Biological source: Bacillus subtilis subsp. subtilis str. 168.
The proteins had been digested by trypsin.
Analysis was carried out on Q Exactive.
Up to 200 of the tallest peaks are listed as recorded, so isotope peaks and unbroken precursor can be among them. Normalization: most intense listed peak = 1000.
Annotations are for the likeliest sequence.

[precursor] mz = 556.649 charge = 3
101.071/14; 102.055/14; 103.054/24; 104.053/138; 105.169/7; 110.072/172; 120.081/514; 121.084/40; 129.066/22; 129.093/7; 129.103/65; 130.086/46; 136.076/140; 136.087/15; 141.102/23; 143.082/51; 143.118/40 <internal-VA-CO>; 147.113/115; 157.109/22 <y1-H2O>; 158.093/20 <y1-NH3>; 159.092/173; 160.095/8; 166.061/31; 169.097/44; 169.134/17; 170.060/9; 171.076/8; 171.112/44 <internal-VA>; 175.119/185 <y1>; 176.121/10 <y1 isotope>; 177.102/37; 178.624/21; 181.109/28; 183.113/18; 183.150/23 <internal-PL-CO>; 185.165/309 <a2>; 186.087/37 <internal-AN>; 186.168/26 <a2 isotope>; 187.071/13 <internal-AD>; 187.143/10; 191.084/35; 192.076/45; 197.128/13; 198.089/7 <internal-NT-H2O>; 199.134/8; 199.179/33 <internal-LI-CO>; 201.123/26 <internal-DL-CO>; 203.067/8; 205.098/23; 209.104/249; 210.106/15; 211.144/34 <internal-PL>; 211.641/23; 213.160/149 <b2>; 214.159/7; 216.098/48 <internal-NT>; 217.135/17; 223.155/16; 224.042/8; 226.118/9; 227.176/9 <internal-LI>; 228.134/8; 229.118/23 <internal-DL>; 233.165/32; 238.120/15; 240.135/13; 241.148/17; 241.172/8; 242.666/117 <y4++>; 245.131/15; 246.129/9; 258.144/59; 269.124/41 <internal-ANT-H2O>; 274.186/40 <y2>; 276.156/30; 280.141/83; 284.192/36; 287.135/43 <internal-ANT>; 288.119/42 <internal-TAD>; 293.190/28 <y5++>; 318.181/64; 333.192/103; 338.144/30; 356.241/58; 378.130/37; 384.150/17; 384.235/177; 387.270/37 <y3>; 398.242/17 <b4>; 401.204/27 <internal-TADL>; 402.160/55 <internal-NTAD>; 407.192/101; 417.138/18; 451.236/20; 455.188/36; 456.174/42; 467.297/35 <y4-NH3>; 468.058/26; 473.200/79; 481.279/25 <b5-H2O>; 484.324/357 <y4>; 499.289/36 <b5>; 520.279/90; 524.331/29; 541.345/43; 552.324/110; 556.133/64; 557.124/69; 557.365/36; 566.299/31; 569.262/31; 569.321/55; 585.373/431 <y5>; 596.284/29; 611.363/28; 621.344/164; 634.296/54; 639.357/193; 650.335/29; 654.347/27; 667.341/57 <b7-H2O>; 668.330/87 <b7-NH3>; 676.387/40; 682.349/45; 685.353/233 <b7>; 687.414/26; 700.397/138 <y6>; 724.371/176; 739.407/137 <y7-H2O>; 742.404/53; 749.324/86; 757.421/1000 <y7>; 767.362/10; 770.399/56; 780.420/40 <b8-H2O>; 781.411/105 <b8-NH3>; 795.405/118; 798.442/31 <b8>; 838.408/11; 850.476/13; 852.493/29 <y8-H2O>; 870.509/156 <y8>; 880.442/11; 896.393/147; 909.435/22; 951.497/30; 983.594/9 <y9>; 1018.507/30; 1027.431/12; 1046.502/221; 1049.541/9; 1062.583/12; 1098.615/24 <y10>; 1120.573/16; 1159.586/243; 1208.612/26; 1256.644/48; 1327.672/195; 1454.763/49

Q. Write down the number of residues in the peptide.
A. 16 amino acid residues.

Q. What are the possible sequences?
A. IVANTADLIGDTPLVR
ID confidence: 99%

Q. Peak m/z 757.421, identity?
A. m/z 757.421 is y7: the last 7 residues (GDTPLVR), charge 1+.